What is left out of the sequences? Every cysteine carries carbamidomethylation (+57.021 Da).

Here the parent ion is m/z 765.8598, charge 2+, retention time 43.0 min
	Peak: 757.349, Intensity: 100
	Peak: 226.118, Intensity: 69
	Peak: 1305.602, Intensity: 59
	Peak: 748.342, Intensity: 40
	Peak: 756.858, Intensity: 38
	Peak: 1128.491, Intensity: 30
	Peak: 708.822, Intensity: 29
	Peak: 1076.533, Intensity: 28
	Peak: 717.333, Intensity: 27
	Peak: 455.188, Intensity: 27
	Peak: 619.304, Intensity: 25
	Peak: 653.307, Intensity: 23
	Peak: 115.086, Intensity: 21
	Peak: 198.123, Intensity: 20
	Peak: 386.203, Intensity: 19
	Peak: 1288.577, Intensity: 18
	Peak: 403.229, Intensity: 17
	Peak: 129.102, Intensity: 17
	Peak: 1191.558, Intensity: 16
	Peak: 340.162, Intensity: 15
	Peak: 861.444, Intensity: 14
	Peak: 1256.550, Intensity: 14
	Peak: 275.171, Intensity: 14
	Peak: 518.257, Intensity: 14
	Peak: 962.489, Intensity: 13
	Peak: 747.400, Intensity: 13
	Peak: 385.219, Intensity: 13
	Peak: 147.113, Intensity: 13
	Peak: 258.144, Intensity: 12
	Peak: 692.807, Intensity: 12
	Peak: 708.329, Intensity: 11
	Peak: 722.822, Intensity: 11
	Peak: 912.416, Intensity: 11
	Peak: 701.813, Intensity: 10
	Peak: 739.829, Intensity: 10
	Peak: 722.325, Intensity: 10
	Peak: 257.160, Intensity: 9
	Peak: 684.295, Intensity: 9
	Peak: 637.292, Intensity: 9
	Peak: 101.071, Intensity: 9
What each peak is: {"147.113": "y1+ +K", "275.171": "y2+ +Q", "403.229": "y3+ +Q", "518.257": "y4+ +D", "619.304": "y5+ +T", "747.400": "y6+ +K", "861.444": "y7+ +N", "962.489": "y8+ +T", "1076.533": "y9+ +N", "1191.558": "y10+ +D", "1305.602": "y11+ +N", "653.307": "y11++", "717.333": "y12++ +Q", "226.118": "b2+ +PQ", "340.162": "b3+ +N", "455.188": "b4+ +D", "912.416": "b8+", "1128.491": "b10+ +TD", "1256.550": "b11+ +Q", "692.807": "b12++ +Q", "129.102": "y1-H2O+", "257.160": "y2-H2O+", "258.144": "y2-NH3+", "385.219": "y3-H2O+", "386.203": "y3-NH3+", "1288.577": "y11-NH3+", "708.329": "y12-H2O++", "708.822": "y12-NH3++", "684.295": "b12-NH3++", "198.123": "a2+", "756.858": "precursor-H2O++", "757.349": "precursor-NH3++", "101.071": "Imm-Q"}
Best match: PQNDNTNKTDQQK, probability 0.99
Elemental formula: C60H99N21O26; Precursor mass error: -1.3 ppm; Share of listed intensity explained: 87%; Bonds covered: 12 of 12; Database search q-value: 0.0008; Neutral mass: 1529.705 Da; Stretches of unproven order: none

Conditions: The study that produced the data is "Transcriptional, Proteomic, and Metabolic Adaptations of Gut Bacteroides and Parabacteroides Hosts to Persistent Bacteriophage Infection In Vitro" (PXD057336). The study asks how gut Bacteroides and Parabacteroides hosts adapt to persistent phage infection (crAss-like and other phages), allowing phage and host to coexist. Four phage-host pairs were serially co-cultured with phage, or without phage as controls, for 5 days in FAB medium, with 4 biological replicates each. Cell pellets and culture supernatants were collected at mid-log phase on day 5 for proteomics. The digest was prepared with trypsin. Precursors were fragmented using HCD; instrument: Orbitrap Exploris 480.